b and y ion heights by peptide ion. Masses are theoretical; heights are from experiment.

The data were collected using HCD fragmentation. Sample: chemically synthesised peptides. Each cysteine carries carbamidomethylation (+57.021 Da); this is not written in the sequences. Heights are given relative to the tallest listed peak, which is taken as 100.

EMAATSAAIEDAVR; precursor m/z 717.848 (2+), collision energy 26
175.119 7 y1+
261.090 25 b2+
274.187 3 y2+
332.127 30 b3+
345.224 9 y3+
403.165 12 b4+
460.251 13 y4+
504.212 9 b5+
516.770 2 y10++
587.807 2 y12++
589.294 36 y5+
591.244 4 b6+
662.281 4 b7+
702.378 45 y6+
733.319 5 b8+
773.415 76 y7+
844.452 55 y8+
846.403 3 b9+
931.484 100 y9+
1032.532 95 y10+
1103.569 43 y11+
1174.606 40 y12+

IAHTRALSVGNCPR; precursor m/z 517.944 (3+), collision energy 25
185.128 18 b2+
322.187 12 b3+
325.690 12 b6++
351.671 6 y6++
382.232 24 b7++
425.748 29 b8++
475.283 18 b9++
503.793 12 b10++
546.245 12 y4+
565.298 6 y10++
603.267 53 y5+
615.822 59 y11++
684.352 100 y12++
702.335 12 y6+
719.870 47 y13++
789.367 18 y7+
850.489 6 b8+

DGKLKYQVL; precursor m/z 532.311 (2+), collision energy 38
132.102 62 y1+
173.056 14 b2+
231.170 41 y2+
301.151 41 b3+
353.200 12 b6++
359.229 4 y3+
414.235 100 b4+
417.229 14 b7++
446.287 3 y7++
466.764 4 b8++
474.797 3 y8++
542.330 20 b5+
650.387 16 y5+
705.393 18 b6+
763.471 13 y6+
833.452 27 b7+
891.566 1 y7+
932.520 5 b8+

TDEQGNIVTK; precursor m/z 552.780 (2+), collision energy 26
147.113 22 y1+
217.082 73 b2+
248.160 40 y2+
346.124 26 b3+
347.229 28 y3+
380.222 3 y7++
444.743 16 y8++
460.313 10 y4+
474.183 12 b4+
502.256 6 y9++
574.356 10 y5+
631.377 100 y6+
645.247 2 b6+
758.332 7 b7+
759.436 62 y7+
857.400 6 b8+
888.479 78 y8+
1003.505 14 y9+

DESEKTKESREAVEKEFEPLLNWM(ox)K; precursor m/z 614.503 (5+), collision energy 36
147.113 70 y1+
240.617 3 y3++
245.077 78 b2+
294.148 69 y2+
297.639 2 y4++
332.109 13 b3+
354.181 10 y5++
459.249 46 y7++
461.151 2 b4+
480.228 51 y3+
497.242 3 b13+++
527.266 5 y12+++
540.257 7 b14+++
582.955 6 b15+++
594.270 100 y4+
597.305 4 y9++
625.969 16 b16+++
660.307 10 b11++
674.992 10 b17+++
695.826 13 b12++
707.354 82 y5+
718.006 37 b18+++
745.360 29 b13++
750.357 35 b19+++
751.040 23 y18+++
788.052 28 b20+++
809.881 38 b14++
818.389 15 b7+
820.439 17 y6+
873.929 15 b15++
917.491 22 y7+
938.450 11 b16++
947.432 5 b8+
1076.506 8 b18++

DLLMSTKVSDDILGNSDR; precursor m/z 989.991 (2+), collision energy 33
175.119 27 y1+
229.118 79 b2+
290.146 1 y2+
342.202 97 b3+
377.178 5 y3+
473.243 15 b4+
491.221 7 y4+
548.242 26 y5+
560.275 8 b5+
659.833 12 y12++
661.323 25 b6+
710.357 10 y13++
753.873 14 y14++
774.410 42 y7+
789.417 4 b7+
819.394 18 y15++
875.936 14 y16++
888.486 27 b8+
889.437 42 y8+
932.478 5 y17++
975.518 4 b9+
1004.464 16 y9+
1090.545 5 b10+
1091.496 100 y10+
1190.565 88 y11+
1205.572 5 b11+
1318.656 33 y12+
1419.707 18 y13+
1506.740 27 y14+
1637.780 7 y15+

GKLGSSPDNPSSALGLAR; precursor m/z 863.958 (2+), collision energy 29
175.119 8 y1+
186.124 19 b2+
246.156 4 y2+
299.208 12 b3+
356.229 7 b4+
416.262 11 y4+
443.261 5 b5+
529.346 7 y5+
530.293 19 b6+
599.315 11 y12++
600.383 5 y6+
642.831 5 y13++
686.347 1 y14++
687.415 7 y7+
714.857 3 y15++
742.373 12 b8+
771.400 19 y16++
774.447 5 y8+
835.447 7 y17++
856.416 14 b9+
871.500 59 y9+
985.543 36 y10+
1100.569 8 y11+
1197.622 100 y12+
1284.654 28 y13+
1311.654 4 b14+
1368.675 3 b15+
1371.686 15 y14+
1428.708 45 y15+
1541.792 12 y16+
1552.797 3 b17+

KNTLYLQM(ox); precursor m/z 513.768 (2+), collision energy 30
166.053 100 y1+
243.145 13 b2+
294.112 39 y2+
344.193 7 b3+
367.216 3 b6++
407.196 24 y3+
457.277 21 b4+
570.259 11 y4+
620.340 45 b5+
733.424 38 b6+
861.483 22 b7+

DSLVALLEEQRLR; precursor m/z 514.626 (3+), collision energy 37
175.119 15 y1+
203.066 12 b2+
286.685 8 y4++
288.203 4 y2+
316.150 9 b3+
351.206 7 y5++
415.728 5 y6++
472.270 12 y7++
528.812 23 y8++
564.330 100 y9++
572.363 3 y4+
613.864 81 y10++
670.406 23 y11++
684.380 9 b12++
701.405 3 y5+
830.448 5 y6+
943.532 4 y7+